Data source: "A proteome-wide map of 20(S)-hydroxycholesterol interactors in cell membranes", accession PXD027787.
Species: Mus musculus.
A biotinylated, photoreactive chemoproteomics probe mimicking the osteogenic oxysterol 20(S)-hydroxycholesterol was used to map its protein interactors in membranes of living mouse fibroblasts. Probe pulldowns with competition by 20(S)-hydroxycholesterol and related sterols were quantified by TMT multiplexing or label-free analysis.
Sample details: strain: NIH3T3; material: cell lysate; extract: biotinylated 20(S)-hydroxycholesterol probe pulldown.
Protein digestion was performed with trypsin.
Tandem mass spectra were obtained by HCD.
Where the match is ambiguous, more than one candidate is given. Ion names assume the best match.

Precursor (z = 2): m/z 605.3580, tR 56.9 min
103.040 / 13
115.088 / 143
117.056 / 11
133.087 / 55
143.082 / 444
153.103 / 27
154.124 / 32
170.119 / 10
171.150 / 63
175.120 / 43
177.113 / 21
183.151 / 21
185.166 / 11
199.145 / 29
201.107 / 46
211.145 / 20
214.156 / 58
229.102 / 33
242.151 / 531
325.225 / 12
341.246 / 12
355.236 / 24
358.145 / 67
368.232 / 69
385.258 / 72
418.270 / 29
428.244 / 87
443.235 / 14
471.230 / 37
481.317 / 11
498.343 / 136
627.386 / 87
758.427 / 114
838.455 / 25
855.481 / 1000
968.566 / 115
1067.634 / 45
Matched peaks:
855.481 → y7
242.151 → b2
143.082 → b1
115.088 → a1
498.343 → y4
968.566 → y8
758.427 → y6
428.244 → y7^2
627.386 → y5
385.258 → y3
368.232 → y3-17
358.145 → internal-PME
214.156 → a2
201.107 → internal-PM-28
1067.634 → y9
175.120 → y1
471.230 → internal-LPME
229.102 → internal-PM
838.455 → y7-17
355.236 → b3
183.151 → internal-LP-28
211.145 → internal-LP
481.317 → y4-17
Candidate: [Carbamyl]-VVLPMELPIR - fairly confident
Chemical formula: C55H96N14O14S | Theoretical neutral mass: 1208.6951 Da | Error: +5.2 ppm | Explained intensity: 90% | Bond coverage: 8 of 9 | Neutral mass: 1208.701 Da